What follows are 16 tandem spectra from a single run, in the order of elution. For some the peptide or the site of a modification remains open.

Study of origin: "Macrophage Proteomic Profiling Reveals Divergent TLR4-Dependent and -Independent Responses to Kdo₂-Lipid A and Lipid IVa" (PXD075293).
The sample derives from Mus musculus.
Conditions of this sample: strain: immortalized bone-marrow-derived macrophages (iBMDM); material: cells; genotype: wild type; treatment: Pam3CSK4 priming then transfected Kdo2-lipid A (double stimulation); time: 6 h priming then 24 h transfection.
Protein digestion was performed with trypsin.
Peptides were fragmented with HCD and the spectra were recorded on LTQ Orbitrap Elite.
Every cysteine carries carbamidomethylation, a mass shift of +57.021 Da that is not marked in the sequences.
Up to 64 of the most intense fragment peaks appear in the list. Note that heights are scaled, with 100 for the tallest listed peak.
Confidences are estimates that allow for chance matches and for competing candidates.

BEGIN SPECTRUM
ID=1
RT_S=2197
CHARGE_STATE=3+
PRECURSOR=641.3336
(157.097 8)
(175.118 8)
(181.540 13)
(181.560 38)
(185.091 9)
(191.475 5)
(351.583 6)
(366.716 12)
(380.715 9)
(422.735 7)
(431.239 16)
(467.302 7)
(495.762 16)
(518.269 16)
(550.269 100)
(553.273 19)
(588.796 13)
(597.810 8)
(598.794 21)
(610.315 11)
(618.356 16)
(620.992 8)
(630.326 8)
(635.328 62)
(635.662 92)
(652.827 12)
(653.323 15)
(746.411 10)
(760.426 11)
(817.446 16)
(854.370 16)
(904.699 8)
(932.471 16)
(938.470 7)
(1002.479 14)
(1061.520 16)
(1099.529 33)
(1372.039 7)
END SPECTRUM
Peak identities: prec-NH3^3 at 635.662; prec-H2O^3 at 635.328; b10^2 at 553.273; y6 at 618.356; y9 at 932.471; y8 at 817.446; y10 at 1061.520; b8^2 at 431.239; b9^2 at 495.762; b11^2 at 588.796; b12^2 at 652.827; b7 at 760.426; y7 at 746.411; b7^2 at 380.715; y1 at 175.118
Peptide call: AQRPVAHTEDAQGTTALR
Probability: 90%
Other possibilities: none
Mods: none
Theoretical neutral mass: 1920.9766 Da
Measured neutral mass: 1920.979 Da

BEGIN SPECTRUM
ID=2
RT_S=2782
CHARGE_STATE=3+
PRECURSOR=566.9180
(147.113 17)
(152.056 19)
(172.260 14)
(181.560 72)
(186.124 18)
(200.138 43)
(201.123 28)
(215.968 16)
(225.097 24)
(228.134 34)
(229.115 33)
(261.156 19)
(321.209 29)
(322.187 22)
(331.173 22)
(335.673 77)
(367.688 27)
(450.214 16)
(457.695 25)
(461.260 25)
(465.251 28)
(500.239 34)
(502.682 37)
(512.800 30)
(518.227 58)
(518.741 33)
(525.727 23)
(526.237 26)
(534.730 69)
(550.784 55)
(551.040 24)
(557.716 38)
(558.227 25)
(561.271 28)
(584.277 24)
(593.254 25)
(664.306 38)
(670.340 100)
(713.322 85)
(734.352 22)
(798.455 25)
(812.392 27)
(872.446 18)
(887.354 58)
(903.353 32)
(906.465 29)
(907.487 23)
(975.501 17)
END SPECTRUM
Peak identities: b6 at 713.322; y7 at 887.354; b7 at 812.392; b5 at 584.277; y2 at 322.187; b8^2 at 450.214
Peptide call: RPSDQEVSESM(+15.99)DFR
Probability: 90%
Other possibilities: none
Mods: oxidation on M11
Theoretical neutral mass: 1697.7315 Da
Measured neutral mass: 1697.732 Da

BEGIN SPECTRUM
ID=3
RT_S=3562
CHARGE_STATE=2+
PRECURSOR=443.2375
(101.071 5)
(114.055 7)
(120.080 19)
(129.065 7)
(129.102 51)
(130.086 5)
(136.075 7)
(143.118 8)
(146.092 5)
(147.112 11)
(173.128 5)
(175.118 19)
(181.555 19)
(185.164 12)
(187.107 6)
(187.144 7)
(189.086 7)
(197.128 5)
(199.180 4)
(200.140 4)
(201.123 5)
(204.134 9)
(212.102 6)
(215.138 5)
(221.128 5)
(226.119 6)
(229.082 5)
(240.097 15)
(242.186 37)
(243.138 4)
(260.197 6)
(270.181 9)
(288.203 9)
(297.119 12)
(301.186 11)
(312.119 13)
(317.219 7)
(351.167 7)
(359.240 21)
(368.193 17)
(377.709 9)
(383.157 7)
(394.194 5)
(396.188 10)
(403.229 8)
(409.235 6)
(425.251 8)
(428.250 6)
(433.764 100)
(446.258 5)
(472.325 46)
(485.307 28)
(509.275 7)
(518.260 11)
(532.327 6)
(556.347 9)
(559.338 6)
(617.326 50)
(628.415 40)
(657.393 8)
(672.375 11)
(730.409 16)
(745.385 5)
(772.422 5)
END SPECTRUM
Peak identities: y1-H2O at 129.102; y2-H2O at 242.186; y4 at 485.307; b3-H2O at 312.119; y1 at 147.112; y7-H2O^2 at 377.709; y5 at 556.347; y6 at 657.393; b1 at 114.055; b4-H2O at 383.157; y2 at 260.197; y7 at 772.422; y1-NH3 at 130.086; Q immonium at 101.071; b2 at 229.082
Peptide call: (+42.01)-ADTAPQLK
Probability: 90%
Other possibilities: none
Mods: acetylation on the N-terminus
Theoretical neutral mass: 884.4603 Da
Measured neutral mass: 884.460 Da

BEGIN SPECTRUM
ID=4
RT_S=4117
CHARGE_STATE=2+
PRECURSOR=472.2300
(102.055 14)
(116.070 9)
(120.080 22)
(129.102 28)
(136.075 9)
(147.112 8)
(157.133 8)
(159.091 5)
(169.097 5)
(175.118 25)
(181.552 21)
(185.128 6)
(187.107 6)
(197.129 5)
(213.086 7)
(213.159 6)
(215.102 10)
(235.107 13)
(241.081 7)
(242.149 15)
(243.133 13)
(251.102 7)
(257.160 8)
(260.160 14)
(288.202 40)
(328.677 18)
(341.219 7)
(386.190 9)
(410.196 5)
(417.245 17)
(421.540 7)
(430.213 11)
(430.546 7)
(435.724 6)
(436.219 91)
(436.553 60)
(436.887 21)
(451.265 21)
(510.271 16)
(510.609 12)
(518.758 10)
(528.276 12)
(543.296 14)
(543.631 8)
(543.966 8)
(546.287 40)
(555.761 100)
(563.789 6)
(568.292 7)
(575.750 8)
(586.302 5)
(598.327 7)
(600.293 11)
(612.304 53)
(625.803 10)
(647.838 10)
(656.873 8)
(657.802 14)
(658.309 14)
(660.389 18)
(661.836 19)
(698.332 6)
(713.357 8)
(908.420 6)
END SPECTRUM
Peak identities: y2 at 288.202; y1 at 175.118; F immonium at 120.080; y3 at 451.265; a1 at 102.055; Y immonium at 136.075; y5 at 713.357; b2-H2O at 213.086; y4 at 598.327
Peptide call: ETDFYLR
Probability: 85%
Other possibilities: DVYDYLR (5%)
Mods: none
Theoretical neutral mass: 942.4447 Da
Measured neutral mass: 942.445 Da

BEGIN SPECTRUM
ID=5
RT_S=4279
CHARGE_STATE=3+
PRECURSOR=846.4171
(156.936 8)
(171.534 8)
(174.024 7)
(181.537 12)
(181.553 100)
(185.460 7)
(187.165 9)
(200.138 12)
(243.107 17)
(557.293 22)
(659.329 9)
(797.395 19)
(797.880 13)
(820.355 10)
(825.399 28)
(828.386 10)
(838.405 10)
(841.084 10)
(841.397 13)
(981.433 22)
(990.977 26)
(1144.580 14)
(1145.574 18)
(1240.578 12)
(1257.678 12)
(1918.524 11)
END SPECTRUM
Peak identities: y17^2 at 990.977; b5 at 557.293; y10 iso1 at 1145.574; y10 at 1144.580; b2 at 200.138; y11 at 1257.678
Peptide call: AKELDPTNM(+15.99)TYITNQAAVHFEK
Probability: 60%
Other possibilities: none of these (40%)
Measured neutral mass: 2536.229 Da

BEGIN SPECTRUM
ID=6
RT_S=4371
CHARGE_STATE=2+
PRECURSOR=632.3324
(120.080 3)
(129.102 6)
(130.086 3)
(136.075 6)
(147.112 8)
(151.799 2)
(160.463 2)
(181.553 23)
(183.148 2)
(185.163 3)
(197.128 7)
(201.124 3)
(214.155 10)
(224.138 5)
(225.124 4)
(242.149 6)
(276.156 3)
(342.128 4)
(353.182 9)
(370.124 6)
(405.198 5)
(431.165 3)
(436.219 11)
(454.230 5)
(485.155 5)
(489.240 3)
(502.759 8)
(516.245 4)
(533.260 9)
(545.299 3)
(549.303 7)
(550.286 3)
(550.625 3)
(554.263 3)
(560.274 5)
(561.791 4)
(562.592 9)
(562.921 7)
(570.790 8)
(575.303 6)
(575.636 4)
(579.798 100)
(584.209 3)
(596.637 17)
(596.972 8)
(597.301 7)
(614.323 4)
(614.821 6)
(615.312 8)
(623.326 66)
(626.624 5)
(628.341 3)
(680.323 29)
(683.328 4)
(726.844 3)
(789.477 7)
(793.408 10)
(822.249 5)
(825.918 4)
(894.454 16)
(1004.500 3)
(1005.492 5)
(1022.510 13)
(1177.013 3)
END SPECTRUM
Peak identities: prec-H2O^2 at 623.326; y5 at 680.323; y7 at 894.454; y8 at 1022.510; a2 at 214.155; y6 at 793.408; b3-NH3 at 353.182; y4 at 533.260; y8-H2O^2 at 502.759; y1 at 147.112; y1-H2O at 129.102; b2 at 242.149; y8-NH3 at 1005.492; b4-NH3 at 454.230; b2-H2O at 224.138; y3 at 405.198; b2-NH3 at 225.124; y8-H2O at 1004.500; y2 at 276.156; F immonium at 120.080; y1-NH3 at 130.086
Peptide call: QLQTLFQEEK
Probability: 99%
Other possibilities: none
Mods: none
Theoretical neutral mass: 1262.6507 Da
Measured neutral mass: 1262.650 Da

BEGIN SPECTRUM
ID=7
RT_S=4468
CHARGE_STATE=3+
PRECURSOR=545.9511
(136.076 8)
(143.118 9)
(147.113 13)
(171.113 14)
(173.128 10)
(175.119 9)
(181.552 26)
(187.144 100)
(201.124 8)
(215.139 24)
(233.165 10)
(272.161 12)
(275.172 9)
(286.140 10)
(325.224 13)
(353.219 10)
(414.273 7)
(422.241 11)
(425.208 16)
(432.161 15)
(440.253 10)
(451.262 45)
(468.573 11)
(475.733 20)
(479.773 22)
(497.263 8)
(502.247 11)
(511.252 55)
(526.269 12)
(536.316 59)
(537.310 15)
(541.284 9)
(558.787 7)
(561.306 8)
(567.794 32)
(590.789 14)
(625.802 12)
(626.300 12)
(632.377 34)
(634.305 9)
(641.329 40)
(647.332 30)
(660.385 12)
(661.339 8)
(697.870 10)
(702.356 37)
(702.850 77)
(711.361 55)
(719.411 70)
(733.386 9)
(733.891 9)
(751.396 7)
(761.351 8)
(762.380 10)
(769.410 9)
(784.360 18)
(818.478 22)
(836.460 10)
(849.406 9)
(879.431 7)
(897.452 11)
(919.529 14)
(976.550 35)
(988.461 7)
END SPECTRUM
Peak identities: a2 at 187.144; y11-NH3^2 at 702.850; y11^2 at 711.361; y11-H2O^2 at 702.356; y10^2 at 647.332; b2 at 215.139; y9^2 at 590.789; y1 at 147.113; y8^2 at 526.269; y2 at 275.172; y6-H2O at 733.386; Y immonium at 136.076; y6 at 751.396
Peptide call: TLQIEYHFETVQK
Probability: 99%
Other possibilities: none
Mods: none
Theoretical neutral mass: 1634.8304 Da
Measured neutral mass: 1634.831 Da
Likely also present: IGTVSPLFQK/2 at m/z 545.32, with b2 at 171.113; b3 at 272.161; y3 at 422.241; y5 at 632.377; y6 at 719.411; y7 at 818.478; y8 at 919.529; y9 at 976.550

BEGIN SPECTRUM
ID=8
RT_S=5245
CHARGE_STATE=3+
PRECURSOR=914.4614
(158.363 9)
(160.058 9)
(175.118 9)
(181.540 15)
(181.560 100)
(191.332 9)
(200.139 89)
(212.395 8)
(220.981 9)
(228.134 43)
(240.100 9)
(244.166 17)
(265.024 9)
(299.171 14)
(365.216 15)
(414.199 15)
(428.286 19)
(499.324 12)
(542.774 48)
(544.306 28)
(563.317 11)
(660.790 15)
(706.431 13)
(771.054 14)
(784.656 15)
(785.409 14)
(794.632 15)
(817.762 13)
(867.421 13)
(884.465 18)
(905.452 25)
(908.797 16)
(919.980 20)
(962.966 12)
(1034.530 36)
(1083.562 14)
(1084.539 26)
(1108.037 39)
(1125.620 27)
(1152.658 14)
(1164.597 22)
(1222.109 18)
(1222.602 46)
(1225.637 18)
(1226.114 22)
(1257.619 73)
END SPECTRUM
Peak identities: a2 at 200.139; y23^2 at 1257.619; y22^2 iso1 at 1222.602; b2 at 228.134; y20^2 at 1108.037; y19^2 at 1034.530; y5 at 544.306; y10 at 1125.620; y21^2 at 1164.597; y17^2 at 919.980; y16^2 at 884.465; y22^2 at 1222.109; prec-NH3^3 at 908.797; b4 at 414.199; b3 at 299.171; y10^2 at 563.317
Peptide call: NIADLM(+15.99)TQAGVEELDPENKIPTAQK
Probability: 90%
Other possibilities: none
Mods: oxidation on M6
Theoretical neutral mass: 2740.3589 Da
Measured neutral mass: 2740.362 Da

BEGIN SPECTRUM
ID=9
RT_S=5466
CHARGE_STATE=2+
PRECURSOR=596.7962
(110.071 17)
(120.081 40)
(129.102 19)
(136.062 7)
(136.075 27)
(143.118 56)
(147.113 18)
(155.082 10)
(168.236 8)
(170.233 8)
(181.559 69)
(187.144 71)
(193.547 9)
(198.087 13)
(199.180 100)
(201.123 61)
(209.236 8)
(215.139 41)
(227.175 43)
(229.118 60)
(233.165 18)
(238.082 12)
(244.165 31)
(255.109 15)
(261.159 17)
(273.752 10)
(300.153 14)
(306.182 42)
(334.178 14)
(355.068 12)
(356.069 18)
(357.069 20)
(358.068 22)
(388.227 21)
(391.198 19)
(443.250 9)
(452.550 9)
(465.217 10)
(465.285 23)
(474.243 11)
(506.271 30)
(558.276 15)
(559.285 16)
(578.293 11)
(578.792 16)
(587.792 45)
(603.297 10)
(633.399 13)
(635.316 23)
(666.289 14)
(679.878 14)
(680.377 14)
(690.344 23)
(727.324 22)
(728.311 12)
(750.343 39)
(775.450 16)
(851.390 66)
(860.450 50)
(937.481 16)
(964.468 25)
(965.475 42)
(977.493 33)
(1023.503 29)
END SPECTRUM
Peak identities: y7 at 851.390; a2 at 201.123; b2 at 229.118; prec-H2O^2 at 587.792; F immonium at 120.081; y6 at 750.343; y4 at 506.271; y8 at 964.468; y5 at 635.316; b5 at 558.276; b4 at 443.250
Peptide call: DLLTDEPFSR
Probability: 99%
Other possibilities: none
Mods: none
Theoretical neutral mass: 1191.5772 Da
Measured neutral mass: 1191.578 Da

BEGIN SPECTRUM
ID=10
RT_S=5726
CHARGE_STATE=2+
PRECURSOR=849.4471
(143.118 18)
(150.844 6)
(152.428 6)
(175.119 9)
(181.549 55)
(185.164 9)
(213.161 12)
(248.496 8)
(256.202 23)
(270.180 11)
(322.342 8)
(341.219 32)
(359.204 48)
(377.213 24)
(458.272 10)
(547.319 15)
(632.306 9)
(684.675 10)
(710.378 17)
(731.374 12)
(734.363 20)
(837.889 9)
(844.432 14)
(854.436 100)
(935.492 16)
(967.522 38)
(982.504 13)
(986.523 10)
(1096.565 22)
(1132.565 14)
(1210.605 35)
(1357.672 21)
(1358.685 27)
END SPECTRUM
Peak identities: y8 at 854.436; y3-H2O at 359.204; y9 at 967.522; y11 at 1210.605; b3 at 341.219; y12 iso1 at 1358.685; y3 at 377.213; y10 at 1096.565; y12 at 1357.672; y13-H2O^2 at 734.363; y6 at 710.378; y5 at 547.319; b6 at 731.374; b2 at 213.161; a2 at 185.164; y1 at 175.119
Peptide call: VLQFNEIGSYGITTR
Probability: 99%
Other possibilities: none
Mods: none
Theoretical neutral mass: 1696.8784 Da
Measured neutral mass: 1696.880 Da

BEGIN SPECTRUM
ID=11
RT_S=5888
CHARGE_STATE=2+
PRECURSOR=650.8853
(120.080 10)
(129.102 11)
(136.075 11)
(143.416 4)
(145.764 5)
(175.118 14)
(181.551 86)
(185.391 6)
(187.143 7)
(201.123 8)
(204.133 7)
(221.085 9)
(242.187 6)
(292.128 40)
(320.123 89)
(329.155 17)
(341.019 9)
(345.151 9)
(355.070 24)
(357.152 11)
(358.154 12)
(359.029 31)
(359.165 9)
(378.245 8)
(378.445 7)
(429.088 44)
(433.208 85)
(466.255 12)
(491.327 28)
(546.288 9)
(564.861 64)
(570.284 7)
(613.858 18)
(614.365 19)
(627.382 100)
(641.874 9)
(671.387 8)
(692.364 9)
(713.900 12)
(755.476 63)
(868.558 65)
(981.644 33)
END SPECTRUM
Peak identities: y4 at 433.208; b8 at 868.558; b7 at 755.476; b5-H2O at 491.327; y1-H2O at 129.102; F immonium at 120.080; prec-H2O^2 at 641.874; y5 at 546.288; b7^2 at 378.245; y2 at 204.133
Peptide call: VAKLPFVINDGK
Probability: 70%
Other possibilities: none of these (30%)
Measured neutral mass: 1299.756 Da

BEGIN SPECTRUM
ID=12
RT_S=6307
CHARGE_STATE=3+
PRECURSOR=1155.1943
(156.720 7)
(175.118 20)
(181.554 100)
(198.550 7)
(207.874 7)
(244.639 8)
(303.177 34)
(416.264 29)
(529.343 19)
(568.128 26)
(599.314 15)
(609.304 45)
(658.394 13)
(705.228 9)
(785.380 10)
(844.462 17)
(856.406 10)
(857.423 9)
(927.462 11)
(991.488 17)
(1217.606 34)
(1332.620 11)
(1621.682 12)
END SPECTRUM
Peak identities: y9^2 at 609.304; y2 at 303.177; y9 at 1217.606; y3 at 416.264; y1 at 175.118; y4 at 529.343; y6 at 844.462; y7 at 991.488; b6 at 599.314; y5 at 658.394; b10 at 927.462; y10 at 1332.620; b8 at 785.380; b9 at 856.406
Peptide call: VAQTQAGEAAGGWTGQESLSDSDPEM(+15.99)WELLQR
Probability: 90%
Other possibilities: none
Mods: oxidation on M26
Theoretical neutral mass: 3462.5634 Da
Measured neutral mass: 3462.561 Da

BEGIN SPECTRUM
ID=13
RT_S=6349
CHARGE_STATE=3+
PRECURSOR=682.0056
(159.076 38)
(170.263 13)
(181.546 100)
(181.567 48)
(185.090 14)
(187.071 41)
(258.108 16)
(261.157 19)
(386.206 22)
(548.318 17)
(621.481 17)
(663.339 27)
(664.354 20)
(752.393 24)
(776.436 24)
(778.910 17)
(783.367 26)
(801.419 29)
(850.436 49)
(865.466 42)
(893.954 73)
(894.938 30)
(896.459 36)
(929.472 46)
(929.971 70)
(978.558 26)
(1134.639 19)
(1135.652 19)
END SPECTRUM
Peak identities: y15^2 at 893.954; y16^2 iso1 at 929.971; y14^2 at 850.436; y16^2 at 929.472; b2 at 187.071; a2 at 159.076; y5 at 663.339; y6 at 776.436; y4 at 548.318; b3 at 258.108
Peptide call: DAASGEEIGKFYLDLYPR
Probability: 90%
Other possibilities: none
Mods: none
Theoretical neutral mass: 2042.9949 Da
Measured neutral mass: 2042.995 Da

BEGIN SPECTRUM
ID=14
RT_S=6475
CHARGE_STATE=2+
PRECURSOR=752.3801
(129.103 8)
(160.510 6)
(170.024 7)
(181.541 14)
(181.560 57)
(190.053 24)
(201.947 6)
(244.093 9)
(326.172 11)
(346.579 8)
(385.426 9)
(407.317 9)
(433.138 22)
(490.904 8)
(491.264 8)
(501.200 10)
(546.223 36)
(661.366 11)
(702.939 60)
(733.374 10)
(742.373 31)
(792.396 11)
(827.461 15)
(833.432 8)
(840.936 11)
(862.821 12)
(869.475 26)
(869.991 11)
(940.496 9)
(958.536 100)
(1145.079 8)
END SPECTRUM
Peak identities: y9 at 958.536; b4 at 546.223; b1 at 190.053; b3 at 433.138; y6 at 661.366; y4 at 491.264; y1-H2O at 129.103
Peptide call: (+42.01)-M(+15.99)ENIPTVGLGTWK
Probability: 90%
Other possibilities: none
Mods: acetylation on the N-terminus and oxidation on M1
Theoretical neutral mass: 1502.7439 Da
Measured neutral mass: 1502.746 Da

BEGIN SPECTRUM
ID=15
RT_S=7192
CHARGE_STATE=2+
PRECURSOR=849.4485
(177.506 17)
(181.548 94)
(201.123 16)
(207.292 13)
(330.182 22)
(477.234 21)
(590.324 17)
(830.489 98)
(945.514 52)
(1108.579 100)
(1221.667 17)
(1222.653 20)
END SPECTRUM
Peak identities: y9 at 1108.579; y7 at 830.489; y8 at 945.514; b3-H2O at 330.182; b4 at 477.234; b5 at 590.324; y10 at 1221.667; b2 at 201.123
Peptide call: VTFEIYDPNLAFLR
Probability: 90%
Other possibilities: none
Mods: none
Theoretical neutral mass: 1696.8825 Da
Measured neutral mass: 1696.882 Da

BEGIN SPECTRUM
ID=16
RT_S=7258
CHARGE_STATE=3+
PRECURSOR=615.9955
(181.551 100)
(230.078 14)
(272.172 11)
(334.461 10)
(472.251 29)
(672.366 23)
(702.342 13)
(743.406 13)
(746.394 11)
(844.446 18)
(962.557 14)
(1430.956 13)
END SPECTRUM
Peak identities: y4 at 472.251; y6 at 672.366; y8 at 844.446; b2 at 230.078; y7 at 743.406
Peptide call: DNIQALSIFTASLPEAR
Probability: 90%
Other possibilities: none
Mods: none
Theoretical neutral mass: 1844.9632 Da
Measured neutral mass: 1844.965 Da